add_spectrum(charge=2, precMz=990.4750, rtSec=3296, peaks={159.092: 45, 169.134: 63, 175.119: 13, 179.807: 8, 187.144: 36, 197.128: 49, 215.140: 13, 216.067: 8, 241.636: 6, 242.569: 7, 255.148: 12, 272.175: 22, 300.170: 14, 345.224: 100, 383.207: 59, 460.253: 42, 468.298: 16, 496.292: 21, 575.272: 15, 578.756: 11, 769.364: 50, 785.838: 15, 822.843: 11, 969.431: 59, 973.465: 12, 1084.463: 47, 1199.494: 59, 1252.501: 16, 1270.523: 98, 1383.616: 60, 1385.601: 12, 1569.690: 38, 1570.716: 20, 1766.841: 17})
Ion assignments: y1 +R (175.119) | y3 +GI (345.224) | y4 +D (460.253) | y5 +D (575.272) | y7 +GH (769.364) | y9 +AE (969.431) | y10 +D (1084.463) | y11 +D (1199.494) | y12 +A (1270.523) | y13 +L (1383.616) | y14 +W (1569.690) | b2 +TI (215.140) | y12-H2O (1252.501) | b2-H2O (197.128) | a2 (187.144) | int WL-CO (272.175) | int WL (300.170) | int PVW (383.207) | int IPVW (496.292) | Imm-W (159.092)
What it could be:
1. TIPVWLADDAEGHDDGIR | near certain, 99%
Explained intensity: 80%
Backbone bonds with an ion: 12 of 17
Source protein: Trehalose-phosphatase (MMYC01_201933, A0A175WCT4)
Residues: 261-278
Observed mass: 1978.935 Da

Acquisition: The origin of the sample is Madurella mycetomatis. Experimental condition: strain: MM55; material: mycelia; treatment: iron limitation; time: 7 days; medium: iron-deplete yeast nitrogen base with glucose and glutamine, pH 6.5; extract: SDS lysate, FASP tryptic digest. The protease here was trypsin. MS/MS on Q Exactive, fragmentation by HCD.